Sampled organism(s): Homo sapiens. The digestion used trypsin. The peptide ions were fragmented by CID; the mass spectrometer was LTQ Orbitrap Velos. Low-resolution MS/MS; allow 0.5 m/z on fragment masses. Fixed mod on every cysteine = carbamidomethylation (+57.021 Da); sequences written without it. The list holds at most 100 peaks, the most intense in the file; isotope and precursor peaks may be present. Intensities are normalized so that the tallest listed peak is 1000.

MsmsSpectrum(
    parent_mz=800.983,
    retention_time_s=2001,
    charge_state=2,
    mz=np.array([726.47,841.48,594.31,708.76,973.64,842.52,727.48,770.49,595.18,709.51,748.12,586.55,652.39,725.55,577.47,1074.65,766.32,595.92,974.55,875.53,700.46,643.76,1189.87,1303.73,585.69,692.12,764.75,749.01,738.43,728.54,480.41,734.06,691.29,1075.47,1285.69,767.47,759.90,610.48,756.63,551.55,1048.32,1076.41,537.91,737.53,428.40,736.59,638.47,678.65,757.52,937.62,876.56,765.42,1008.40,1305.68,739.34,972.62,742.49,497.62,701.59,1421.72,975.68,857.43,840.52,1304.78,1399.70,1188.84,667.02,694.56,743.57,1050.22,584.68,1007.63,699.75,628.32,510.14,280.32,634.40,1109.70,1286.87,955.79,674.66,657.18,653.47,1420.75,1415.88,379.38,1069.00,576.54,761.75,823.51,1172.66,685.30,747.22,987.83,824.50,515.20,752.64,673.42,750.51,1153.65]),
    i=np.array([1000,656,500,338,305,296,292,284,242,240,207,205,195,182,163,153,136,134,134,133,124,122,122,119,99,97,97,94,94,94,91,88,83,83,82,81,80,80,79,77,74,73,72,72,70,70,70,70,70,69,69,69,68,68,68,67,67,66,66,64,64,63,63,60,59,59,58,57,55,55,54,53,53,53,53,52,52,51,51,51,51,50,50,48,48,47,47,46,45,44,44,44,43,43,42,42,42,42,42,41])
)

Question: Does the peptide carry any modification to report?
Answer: Affirmative: a SILAC label on K7, a SILAC label on K9 and a heavy SILAC label on R14.

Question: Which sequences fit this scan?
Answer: ALLDNTK[+4.0251]DK[+4.0251]NTVVR[+6.0201]
Estimated probability: 0.99

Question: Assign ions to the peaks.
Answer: 379.38 is y3+; 480.41 is y4+; 510.14 is b5-NH3+; 594.31 is y5+; 595.18 is y5+ iso1; 628.32 is b6+; 652.39 is y11++ or b12-H2O++; 708.76 is y12++; 726.47 is y6+; 727.48 is y6+ iso1; 742.49 is b7-H2O+; 765.42 is y13++; 823.51 is y7-H2O+; 841.48 is y7+; 842.52 is y7+ iso1; 857.43 is b8-H2O+; 875.53 is b8+; 876.56 is b8+ iso1; 973.64 is y8+; 974.55 is y8+ iso1; 1007.63 is b9+; 1074.65 is y9+; 1075.47 is y9+ iso1; 1188.84 is y10+; 1285.69 is y11-H2O+; 1286.87 is y11-H2O+ iso1; 1303.73 is y11+ or b12-H2O+; 1420.75 is b13+

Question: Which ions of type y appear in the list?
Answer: y3, y4, y5, y6, y7, y8, y9, y10, y12 and y13.